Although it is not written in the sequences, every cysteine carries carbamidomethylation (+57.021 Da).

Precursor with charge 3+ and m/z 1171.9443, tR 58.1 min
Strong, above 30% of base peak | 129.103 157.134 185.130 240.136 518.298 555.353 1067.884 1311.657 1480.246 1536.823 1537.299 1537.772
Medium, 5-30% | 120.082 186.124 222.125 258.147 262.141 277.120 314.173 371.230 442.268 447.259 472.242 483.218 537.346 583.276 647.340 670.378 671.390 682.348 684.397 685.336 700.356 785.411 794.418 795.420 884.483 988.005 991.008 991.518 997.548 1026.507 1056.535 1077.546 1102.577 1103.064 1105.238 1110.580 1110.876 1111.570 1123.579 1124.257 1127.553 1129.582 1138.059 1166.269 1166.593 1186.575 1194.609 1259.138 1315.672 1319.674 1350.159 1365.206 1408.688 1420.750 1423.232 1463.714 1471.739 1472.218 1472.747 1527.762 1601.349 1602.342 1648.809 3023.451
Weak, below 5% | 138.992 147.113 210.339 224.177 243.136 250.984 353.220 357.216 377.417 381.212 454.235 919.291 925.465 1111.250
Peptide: AIEKIDDVLELYMGIRDIDLATTMFEAGKDK
P(correct): 0.99
Other candidates: none
Share of listed intensity explained: 61%; Organism: Homo sapiens; Measured neutral mass: 3512.811 Da
Peak annotations: 240.14 internal EK-H2O; 129.10 y1-H2O; 555.35 b5; 157.13 a2; 1480.25 y26^2; 1311.66 y12; 185.13 b2; 518.30 y5; 1138.06 y20^2; 537.35 b5-H2O; 1315.67 y23^2; 447.26 y4; 785.41 b7; 258.15 internal EK; 1365.21 y24^2; 1056.54 y19^2; 1194.61 y21^2; 670.38 b6; 1471.74 y26-NH3^2; 647.34 y6; 1259.14 y22^2; 1127.55 y10; 1408.69 y13-H2O; 1527.76 y27-H2O^2; 262.14 y2; 884.48 b8; 1166.27 precursor-NH3^3; 314.17 b3; 794.42 y7; 371.23 internal IEK; 991.01 y18^2; 186.12 internal GK; 120.08 Imm-F; 442.27 b4; 997.55 b9; 988.01 b17^2; 277.12 internal FE; 472.24 internal KIDD; 1026.51 y9; 925.47 y8; 353.22 internal IEK-H2O; 357.22 internal KID; 243.14 internal IE; 147.11 y1

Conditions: Source organism: Homo sapiens. The digestion used trypsin. Fragmented using HCD.